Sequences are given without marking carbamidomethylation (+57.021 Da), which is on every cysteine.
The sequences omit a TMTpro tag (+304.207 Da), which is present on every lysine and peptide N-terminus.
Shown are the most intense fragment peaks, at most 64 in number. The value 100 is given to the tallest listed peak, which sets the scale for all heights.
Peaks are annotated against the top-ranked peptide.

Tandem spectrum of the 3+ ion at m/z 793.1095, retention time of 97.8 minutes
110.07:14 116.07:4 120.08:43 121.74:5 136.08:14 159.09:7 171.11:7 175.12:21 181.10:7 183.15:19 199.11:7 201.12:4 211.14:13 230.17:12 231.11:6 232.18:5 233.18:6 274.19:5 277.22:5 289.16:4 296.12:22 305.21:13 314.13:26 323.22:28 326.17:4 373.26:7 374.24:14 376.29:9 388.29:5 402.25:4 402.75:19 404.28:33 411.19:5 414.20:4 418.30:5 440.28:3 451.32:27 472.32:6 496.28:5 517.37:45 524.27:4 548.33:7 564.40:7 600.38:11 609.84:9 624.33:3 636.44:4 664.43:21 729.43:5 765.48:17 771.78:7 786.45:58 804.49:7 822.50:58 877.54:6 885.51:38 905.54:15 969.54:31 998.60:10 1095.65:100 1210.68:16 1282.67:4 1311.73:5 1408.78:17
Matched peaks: {"y1": 175.12, "y2": 274.19, "y3": 373.26, "y4": 472.32, "y5": 600.38, "y6": 729.43, "y7": 786.45, "y8": 885.51, "y9": 998.60, "y10": 1095.65, "y10^2": 548.33, "y11": 1210.68, "y12": 1311.73, "y13": 1408.78, "b1": 404.28, "b2": 517.37, "b3": 664.43, "b4": 765.48, "b5": 822.50, "b6": 969.54, "b9": 1282.67, "b5-H2O": 804.49, "b6-CH4SO": 905.54, "a1": 376.29, "a3": 636.44, "prec-CH4SO^3": 771.78, "int. PT-CO": 171.11, "int. PT-H2O": 181.10, "int. PL-CO": 183.15, "int. PT": 199.11, "int. PL": 211.14, "int. PTD-H2O": 296.12, "int. PTD": 314.13, "int. DPL": 326.17, "int. PTDP": 411.19, "int. VGEQ": 414.20, "int. PLVGE": 496.28, "int. PTDPL": 524.27, "int. PLVGEQ": 624.33, "F immonium": 120.08, "whole tag": 305.21}
Best hit: VIFTGM(+15.99)PTDPLVGEQVVVR (confident)
PTMs: oxidation on M6; Matched intensity: 77%; Bond coverage: 18 of 18; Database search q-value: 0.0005; Protein match: Myotubularin-related protein 5 (SBF1, O95248); Residues: 937-955; Organism: Homo sapiens; Neutral mass: 2376.307 Da; Order taken from the database: none

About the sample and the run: The origin of the sample is Homo sapiens. Enzymatic digestion was performed using trypsin. The spectra come from Orbitrap Exploris 480, and fragmentation was by HCD.